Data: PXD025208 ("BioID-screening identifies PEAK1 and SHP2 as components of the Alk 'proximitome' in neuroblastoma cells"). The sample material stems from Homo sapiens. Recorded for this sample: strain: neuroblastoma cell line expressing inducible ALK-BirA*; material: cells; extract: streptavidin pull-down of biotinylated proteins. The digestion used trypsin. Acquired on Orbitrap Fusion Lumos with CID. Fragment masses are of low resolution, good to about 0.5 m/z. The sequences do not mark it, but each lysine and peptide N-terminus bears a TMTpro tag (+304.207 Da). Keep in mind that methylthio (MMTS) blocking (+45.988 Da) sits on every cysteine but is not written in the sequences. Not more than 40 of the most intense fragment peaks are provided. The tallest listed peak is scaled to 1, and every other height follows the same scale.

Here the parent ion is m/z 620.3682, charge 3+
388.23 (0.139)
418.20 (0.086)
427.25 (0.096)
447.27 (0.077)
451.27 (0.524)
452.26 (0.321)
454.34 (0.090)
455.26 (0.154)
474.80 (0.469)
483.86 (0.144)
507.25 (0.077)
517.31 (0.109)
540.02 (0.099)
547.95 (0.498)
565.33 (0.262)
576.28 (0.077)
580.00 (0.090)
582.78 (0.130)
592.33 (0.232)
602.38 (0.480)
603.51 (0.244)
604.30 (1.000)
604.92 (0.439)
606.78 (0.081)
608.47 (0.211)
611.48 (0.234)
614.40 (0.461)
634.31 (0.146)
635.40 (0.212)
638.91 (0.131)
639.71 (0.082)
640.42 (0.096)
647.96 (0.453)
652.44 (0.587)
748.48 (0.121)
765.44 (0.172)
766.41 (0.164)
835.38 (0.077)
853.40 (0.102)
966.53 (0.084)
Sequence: YNALSLQLSNK (99%)
Formula: C71[13C]14H141N17[15N]4O24
Monoisotopic mass: 1858.0809 Da
Bond coverage: 6 of 10
Species: Homo sapiens
Order taken from the database: Y1-S5
Fragment assignments:
604.30	b8^2+ or y8^2+
652.44	y3
451.27	y1
547.95	b7^2+
474.80	b6-H2O^2+
614.40	parent-H2O^3+
647.96	b9^2+
565.33	y2
635.40	b3-H2O or y3-NH3
765.44	y4
634.31	y3-H2O
483.86	b6^2+
748.48	b4-H2O or y4-NH3
853.40	b5
427.25	b5^2+
418.20	b5-H2O^2+
966.53	b6
447.27	y5^2+
835.38	b5-H2O